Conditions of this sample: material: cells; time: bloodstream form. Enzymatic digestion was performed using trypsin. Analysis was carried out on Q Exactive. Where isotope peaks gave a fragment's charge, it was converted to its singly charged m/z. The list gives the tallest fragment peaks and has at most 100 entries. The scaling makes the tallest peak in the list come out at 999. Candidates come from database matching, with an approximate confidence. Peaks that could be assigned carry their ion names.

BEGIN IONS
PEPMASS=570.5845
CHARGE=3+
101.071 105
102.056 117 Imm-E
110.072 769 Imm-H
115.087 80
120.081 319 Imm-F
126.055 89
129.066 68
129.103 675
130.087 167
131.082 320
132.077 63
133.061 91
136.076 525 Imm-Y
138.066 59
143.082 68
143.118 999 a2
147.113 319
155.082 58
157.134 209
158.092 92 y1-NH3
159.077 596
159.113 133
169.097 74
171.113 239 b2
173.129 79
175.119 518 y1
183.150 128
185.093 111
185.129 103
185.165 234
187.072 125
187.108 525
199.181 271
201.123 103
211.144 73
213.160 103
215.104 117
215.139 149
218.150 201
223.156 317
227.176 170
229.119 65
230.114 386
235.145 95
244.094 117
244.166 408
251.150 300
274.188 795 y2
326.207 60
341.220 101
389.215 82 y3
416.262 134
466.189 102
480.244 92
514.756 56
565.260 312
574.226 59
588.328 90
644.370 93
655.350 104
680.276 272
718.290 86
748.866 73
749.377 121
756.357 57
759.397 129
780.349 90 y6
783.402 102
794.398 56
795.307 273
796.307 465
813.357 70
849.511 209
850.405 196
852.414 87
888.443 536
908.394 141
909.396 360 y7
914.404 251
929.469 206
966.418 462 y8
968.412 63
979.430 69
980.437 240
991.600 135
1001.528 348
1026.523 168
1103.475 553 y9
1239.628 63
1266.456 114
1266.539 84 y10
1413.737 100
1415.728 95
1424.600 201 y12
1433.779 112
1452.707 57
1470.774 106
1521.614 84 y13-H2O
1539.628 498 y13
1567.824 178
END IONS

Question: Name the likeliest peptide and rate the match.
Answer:
1. AVDGTYHGEFEDDVR: 0.99

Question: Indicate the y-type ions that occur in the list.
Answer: y1, y2, y3, y6, y7, y8, y9, y10, y12 and y13.

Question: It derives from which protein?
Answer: MORN repeat-containing protein (Tb10.70.0600, Q38AY3), residues 465 to 479.